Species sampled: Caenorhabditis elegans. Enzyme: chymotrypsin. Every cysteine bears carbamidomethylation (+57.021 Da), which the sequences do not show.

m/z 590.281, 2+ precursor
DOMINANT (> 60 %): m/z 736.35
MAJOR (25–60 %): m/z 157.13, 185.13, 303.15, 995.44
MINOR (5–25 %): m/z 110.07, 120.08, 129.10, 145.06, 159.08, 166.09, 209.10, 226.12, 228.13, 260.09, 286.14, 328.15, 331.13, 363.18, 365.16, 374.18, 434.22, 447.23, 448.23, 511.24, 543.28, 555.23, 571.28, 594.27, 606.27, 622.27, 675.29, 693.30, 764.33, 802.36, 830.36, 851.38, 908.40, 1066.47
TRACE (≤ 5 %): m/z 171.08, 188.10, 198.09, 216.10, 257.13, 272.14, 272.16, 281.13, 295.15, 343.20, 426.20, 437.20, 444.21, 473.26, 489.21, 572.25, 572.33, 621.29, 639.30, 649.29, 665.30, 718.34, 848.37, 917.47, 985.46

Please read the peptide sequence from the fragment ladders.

The precursor at m/z 590.281, charge 2+, has a neutral mass of 1178.547 Da.

y ladder, starting at 19.018 for water plus a proton, read from the C-terminus:
y1 166.09: +147.07 = F
y2 303.15: +137.06 = H
y3 374.18: +71.03 = A
y4 511.24: +137.06 = H
y5 639.30: +128.06 = Q
y6 736.35: +97.05 = P
y7 851.38: +115.03 = D
y8 908.40: +57.02 = G
y9 995.44: +87.04 = S
y10 1066.47: +71.03 = A
MH+ - last y ion: 113.08 = L/I

b ladder as read from the N-terminus, with a proton (1.007) as the base:
b2 185.13: +184.12 = a gap that may be A + L/I (this step gives no order)
b3 272.16: +87.03 = S
b5 444.21: +172.05 = a gap that may be D + G (this step gives no order)

Peptide matched to the spectrum: LASGDPQHAHF, computed mass 1178.547 Da. Caveat: nothing in these steps tells L from I.

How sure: confident
Interpreted peaks: y1 at 166.09; y2 at 303.15; y3 at 374.18; y4 at 511.24; y5 at 639.30; y6 at 736.35; y7 at 851.38; y7^2 at 426.20; y8 at 908.40; y9 at 995.44; y10 at 1066.47; b2 at 185.13; b3 at 272.16; b5 at 444.21; y9-H2O^2 at 489.21; a2 at 157.13; internal-SG at 145.06; internal-AS at 159.08; internal-ASG-H2O at 198.09; internal-HA at 209.10; internal-ASG at 216.10; internal-PQ at 226.12; internal-SGD at 260.09; internal-ASGD at 331.13; internal-PQH at 363.18; internal-PQHA at 434.22; internal-PQHAH at 571.28; imm. H at 110.07; imm. F at 120.08